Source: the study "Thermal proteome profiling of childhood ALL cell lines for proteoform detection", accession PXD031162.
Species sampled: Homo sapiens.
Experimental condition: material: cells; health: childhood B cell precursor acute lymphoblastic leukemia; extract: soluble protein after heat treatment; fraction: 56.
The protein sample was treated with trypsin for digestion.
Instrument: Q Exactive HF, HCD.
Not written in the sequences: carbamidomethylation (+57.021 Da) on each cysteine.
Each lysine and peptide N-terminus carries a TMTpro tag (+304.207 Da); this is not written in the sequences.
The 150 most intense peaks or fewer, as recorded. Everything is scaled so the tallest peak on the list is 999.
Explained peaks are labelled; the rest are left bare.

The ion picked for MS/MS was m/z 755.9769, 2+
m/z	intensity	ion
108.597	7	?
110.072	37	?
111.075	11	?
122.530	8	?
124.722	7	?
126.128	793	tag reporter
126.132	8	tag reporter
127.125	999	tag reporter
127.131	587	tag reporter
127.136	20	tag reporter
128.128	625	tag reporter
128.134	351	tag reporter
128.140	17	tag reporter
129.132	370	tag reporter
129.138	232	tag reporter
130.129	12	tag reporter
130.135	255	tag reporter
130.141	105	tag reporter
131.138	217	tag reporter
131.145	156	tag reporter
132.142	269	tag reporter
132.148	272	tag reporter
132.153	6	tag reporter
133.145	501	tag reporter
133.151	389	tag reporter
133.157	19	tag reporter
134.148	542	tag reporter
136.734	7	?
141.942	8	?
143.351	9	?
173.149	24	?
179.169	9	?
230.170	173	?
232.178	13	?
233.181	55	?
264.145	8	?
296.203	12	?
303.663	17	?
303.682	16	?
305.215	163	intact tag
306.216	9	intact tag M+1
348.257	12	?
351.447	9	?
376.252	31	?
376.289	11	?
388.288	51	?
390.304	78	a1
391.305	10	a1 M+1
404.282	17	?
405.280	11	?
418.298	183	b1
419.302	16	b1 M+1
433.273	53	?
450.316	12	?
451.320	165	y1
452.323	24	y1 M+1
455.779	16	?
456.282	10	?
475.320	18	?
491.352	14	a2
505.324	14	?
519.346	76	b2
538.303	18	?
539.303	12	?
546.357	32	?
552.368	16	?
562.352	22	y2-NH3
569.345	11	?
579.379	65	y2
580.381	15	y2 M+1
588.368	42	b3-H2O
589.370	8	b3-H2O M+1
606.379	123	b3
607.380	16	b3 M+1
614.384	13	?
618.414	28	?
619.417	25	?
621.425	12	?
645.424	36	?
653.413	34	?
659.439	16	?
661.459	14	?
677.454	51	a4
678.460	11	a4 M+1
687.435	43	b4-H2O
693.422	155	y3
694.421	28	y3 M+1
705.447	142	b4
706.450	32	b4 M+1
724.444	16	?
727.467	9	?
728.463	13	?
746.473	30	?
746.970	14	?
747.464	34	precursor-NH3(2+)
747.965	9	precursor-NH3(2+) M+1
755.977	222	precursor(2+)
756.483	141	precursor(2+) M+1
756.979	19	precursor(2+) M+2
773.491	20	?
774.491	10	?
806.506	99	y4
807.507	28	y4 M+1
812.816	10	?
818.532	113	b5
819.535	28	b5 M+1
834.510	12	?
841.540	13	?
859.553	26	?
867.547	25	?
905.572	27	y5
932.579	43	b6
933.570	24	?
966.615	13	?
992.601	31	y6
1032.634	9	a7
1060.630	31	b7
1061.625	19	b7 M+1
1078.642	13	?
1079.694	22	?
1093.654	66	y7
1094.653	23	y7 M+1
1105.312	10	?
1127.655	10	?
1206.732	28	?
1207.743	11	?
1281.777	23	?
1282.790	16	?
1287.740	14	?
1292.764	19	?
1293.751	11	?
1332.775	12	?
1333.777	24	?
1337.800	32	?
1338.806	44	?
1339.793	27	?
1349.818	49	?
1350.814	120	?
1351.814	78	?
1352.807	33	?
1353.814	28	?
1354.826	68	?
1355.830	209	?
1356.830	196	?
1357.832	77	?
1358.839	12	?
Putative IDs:
  LTSVINQK [99%]
Chemical formula: C55[13C]14H121N13[15N]4O19; Calculated monoisotopic mass: 1509.9376 Da; Precursor error: +1.1 ppm; Organism: Homo sapiens; Cleavage: one end was not made by the enzyme; Order taken from the database: none